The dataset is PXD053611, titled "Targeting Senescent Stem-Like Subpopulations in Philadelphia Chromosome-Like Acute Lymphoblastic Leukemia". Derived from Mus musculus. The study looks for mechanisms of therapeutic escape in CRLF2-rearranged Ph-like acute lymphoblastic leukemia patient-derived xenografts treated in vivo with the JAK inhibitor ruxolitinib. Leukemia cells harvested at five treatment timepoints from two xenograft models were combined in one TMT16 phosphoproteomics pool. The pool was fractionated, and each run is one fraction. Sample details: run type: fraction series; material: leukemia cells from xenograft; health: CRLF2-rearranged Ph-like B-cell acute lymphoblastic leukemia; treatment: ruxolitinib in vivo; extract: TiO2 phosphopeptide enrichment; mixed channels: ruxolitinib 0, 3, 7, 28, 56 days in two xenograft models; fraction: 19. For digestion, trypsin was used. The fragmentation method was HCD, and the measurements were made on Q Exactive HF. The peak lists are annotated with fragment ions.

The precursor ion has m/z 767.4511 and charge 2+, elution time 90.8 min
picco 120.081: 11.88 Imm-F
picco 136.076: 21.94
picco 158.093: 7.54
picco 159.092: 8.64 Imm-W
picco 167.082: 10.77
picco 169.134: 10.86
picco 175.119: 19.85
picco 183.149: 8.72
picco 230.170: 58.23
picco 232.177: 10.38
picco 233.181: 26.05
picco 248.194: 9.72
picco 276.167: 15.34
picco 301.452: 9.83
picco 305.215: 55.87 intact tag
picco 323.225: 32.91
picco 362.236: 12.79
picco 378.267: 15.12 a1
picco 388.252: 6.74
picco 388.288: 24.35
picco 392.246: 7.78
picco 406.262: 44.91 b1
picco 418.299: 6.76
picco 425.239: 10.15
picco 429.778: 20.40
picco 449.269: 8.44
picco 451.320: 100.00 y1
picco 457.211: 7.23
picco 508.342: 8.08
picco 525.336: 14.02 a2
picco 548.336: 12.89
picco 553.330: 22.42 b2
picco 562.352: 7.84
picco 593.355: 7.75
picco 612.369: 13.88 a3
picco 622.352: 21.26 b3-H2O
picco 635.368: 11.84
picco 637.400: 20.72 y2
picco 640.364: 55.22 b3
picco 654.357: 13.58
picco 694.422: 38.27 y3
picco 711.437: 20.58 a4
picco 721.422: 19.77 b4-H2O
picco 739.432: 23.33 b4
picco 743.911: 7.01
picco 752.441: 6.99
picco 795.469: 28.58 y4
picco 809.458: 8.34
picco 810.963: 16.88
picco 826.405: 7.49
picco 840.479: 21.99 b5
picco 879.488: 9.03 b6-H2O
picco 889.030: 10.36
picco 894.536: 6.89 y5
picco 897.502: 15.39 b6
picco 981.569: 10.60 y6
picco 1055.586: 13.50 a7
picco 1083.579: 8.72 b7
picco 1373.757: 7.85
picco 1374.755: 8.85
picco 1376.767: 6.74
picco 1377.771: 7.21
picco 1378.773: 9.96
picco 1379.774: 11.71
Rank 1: (+304.21)-TFSVTGWK(+304.21) (high)
Modified residues: a TMTpro tag on the N-terminus and a TMTpro tag on K8 | Formula: C60[13C]14H114N12[15N]4O18 | Monoisotopic mass: 1532.8848 Da | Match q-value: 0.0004 | Source protein: Kynurenine--oxoglutarate transaminase 3 (Kyat3, Q71RI9) | Neutral mass: 1532.888 Da | Order not fixed by the main ion series: none